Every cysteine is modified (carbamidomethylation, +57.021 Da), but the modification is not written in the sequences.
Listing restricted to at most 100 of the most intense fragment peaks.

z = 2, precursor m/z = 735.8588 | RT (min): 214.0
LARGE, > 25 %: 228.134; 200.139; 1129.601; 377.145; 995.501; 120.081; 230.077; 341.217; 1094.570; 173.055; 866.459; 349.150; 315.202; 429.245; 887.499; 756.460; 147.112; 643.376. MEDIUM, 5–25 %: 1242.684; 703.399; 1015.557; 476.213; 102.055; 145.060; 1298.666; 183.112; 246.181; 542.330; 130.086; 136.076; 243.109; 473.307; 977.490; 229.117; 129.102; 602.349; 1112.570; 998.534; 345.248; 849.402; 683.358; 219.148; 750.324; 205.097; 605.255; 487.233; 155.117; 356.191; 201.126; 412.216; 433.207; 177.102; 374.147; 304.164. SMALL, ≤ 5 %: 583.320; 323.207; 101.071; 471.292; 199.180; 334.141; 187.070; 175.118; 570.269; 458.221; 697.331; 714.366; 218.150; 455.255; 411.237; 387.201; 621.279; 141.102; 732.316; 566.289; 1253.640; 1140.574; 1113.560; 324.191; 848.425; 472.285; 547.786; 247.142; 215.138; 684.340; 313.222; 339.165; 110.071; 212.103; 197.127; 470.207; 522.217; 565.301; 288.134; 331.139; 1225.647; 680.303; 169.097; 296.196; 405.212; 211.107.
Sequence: [Carbamyl]-EGFVEYTEQVVK
Match probability: 99%
Molecular formula: C66H99N15O23
Theoretical neutral mass: 1469.7038 Da
Backbone bonds with an ion: 11 of 11
Measured neutral mass: 1469.703 Da
Fragment annotation: [(101.071, "imm. Q"), (102.055, "imm. E"), (120.081, "imm. F"), (129.102, "y(1)-H2O"), (130.086, "y(1)-NH3"), (136.076, "imm. Y"), (145.060, "a(1)"), (147.112, "y(1)"), (173.055, "b(1)"), (177.102, "internal GF-CO"), (205.097, "internal GF"), (211.107, "internal VE-H2O"), (219.148, "internal FV-CO"), (229.117, "internal VE"), (230.077, "b(2)"), (246.181, "y(2)"), (247.142, "internal FV"), (304.164, "internal GFV"), (345.248, "y(3)"), (349.150, "a(3)"), (377.145, "b(3)"), (433.207, "internal GFVE"), (458.221, "internal TEQV"), (473.307, "y(4)"), (476.213, "b(4)"), (522.217, "internal YTEQ"), (547.786, "y(9)^2"), (602.349, "y(5)"), (605.255, "b(5)"), (703.399, "y(6)"), (866.459, "y(7)"), (977.490, "y(8)-H2O"), (995.501, "y(8)"), (1094.570, "y(9)"), (1298.666, "y(11)")]
Likely interfering peptide: NLINQMLTINPAK [z=2] - y(2) 218.150, b(2) 228.134, y(3) 315.202, b(3) 341.217, y(4) 429.245, y(5) 542.330, b(5) 583.320, y(6) 643.376, y(7) 756.460, y(8) 887.499, y(9) 1015.557, y(10) 1129.601, y(11) 1242.684

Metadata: Sample from Homo sapiens. Conditions of this sample: material: cell line; strain: 59M. Proteolysis was carried out with trypsin. Ions fragmented via HCD.